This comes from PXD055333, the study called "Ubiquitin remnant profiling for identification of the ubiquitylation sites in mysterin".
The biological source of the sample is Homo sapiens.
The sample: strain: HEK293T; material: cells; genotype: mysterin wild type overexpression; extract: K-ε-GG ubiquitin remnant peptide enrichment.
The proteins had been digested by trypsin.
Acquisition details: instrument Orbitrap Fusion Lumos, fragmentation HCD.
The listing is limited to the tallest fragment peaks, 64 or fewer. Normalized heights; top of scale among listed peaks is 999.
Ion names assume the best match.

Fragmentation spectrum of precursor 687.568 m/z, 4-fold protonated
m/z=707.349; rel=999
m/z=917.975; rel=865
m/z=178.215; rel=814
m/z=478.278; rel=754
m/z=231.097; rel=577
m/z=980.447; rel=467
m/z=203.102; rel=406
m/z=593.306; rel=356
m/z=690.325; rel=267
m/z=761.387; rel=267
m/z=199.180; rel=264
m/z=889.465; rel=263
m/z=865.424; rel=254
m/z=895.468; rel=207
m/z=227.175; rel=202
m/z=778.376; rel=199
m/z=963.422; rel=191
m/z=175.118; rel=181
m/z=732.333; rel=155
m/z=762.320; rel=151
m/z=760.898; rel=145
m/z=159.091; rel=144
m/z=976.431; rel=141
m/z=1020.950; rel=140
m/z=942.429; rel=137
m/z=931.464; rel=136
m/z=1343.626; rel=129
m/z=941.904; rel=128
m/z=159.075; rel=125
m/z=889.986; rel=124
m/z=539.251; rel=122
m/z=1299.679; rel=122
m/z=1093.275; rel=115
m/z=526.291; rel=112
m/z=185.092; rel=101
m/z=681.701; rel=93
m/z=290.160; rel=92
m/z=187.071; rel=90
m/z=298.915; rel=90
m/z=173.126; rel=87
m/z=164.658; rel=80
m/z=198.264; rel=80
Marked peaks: 159.075 [SA internal], 159.091 [immonium W], 175.118 [y(1)], 187.071 [AD internal], 203.102 [a(2)], 231.097 [b(2)], 478.278 [y(4)], 593.306 [y(5)], 690.325 [y(6)-17], 707.349 [y(6)], 762.320 [b(6)], 778.376 [y(7)], 865.424 [y(8)], 963.422 [y(9)-17], 976.431 [b(17)-18^2], 980.447 [y(9)], 1020.950 [b(18)^2]
Assignment: TEMDWVLK[GG]HSGPNSADSANDGFVR
Estimated confidence: high, 90%
Runners-up: none
Modified residues: a diglycine remnant of ubiquitin on K8
Formula: C116H175N35O41S
Intensity explained: 52%
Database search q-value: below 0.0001
Protein: Heterogeneous nuclear ribonucleoprotein F (HNRNPF, P52597)
Position in protein: 91-114
Protein's organism: Homo sapiens
Measured neutral mass: 2746.243 Da
Residues whose order the peaks leave open: T1-E2, M3-V6, L7-A15, G21-V23